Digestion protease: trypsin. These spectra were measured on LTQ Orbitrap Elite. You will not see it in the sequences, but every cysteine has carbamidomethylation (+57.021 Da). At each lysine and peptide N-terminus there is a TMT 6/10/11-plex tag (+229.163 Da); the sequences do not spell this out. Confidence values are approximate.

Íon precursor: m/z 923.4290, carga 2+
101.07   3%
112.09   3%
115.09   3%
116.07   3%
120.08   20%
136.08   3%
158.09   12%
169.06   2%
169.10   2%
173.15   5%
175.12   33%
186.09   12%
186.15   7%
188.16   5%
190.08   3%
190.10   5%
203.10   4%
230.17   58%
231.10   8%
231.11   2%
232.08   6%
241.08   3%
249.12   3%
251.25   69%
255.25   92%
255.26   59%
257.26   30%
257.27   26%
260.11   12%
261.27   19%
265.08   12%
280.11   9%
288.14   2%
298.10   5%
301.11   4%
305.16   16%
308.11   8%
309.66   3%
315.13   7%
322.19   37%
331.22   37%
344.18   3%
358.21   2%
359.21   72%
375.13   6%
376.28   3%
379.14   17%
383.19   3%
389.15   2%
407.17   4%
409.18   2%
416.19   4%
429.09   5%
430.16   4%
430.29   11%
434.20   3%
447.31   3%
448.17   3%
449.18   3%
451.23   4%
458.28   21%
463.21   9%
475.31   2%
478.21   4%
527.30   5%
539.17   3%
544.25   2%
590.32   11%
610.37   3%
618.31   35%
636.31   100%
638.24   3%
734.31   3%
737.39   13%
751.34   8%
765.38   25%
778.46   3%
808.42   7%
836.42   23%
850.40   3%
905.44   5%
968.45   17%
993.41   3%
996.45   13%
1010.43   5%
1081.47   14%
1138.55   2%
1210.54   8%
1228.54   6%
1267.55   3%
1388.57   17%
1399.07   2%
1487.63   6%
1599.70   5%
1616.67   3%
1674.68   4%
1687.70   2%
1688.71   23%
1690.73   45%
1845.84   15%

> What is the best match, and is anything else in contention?
EVCFACVDGQEFR
ID confidence: secure

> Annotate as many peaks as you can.
y1: 175.12
y2: 322.19
y3: 451.23
y5: 636.31
y6: 751.34
y7: 850.40
y8: 1010.43
y9: 1081.47
y10: 1228.54
y11: 1388.57
y12: 1487.63
b1: 359.21
b2: 458.28
b3: 618.31
b4: 765.38
b5: 836.42
b6: 996.45
b8: 1210.54
b9: 1267.55
y1-NH3: 158.09
y2-NH3: 305.16
y3-NH3: 434.20
y6-NH3: 734.31
y8-NH3: 993.41
a1: 331.22
a2: 430.29
a3: 590.32
a4: 737.39
a5: 808.42
a6: 968.45
precursor: 1845.84
internal GQ: 186.09
internal AC: 232.08
internal VC: 260.11
internal CF-CO: 280.11
internal DGQ: 301.11
internal CF: 308.11
internal GQE: 315.13
internal CVD: 375.13
internal CFA: 379.14
internal VCF: 407.17
internal DGQE: 430.16
internal VCFA: 478.21
internal CFAC: 539.17
immonium Q: 101.07
immonium R-NH3: 112.09
immonium F: 120.08
intact tag: 230.17

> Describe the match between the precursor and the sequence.
Expected m/z 923.4267; deviation +2.5 ppm.

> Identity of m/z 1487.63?
Peak m/z 1487.63 -> y12: the last 12 residues (VCFACVDGQEFR), charge 1+.

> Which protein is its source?
Clathrin heavy chain (A0A3Q2D728), residues 1256 to 1268; it is shared, with other genes numbering 1.

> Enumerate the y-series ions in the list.
y1, y2, y3, y5, y6, y7, y8, y9, y10, y11 and y12.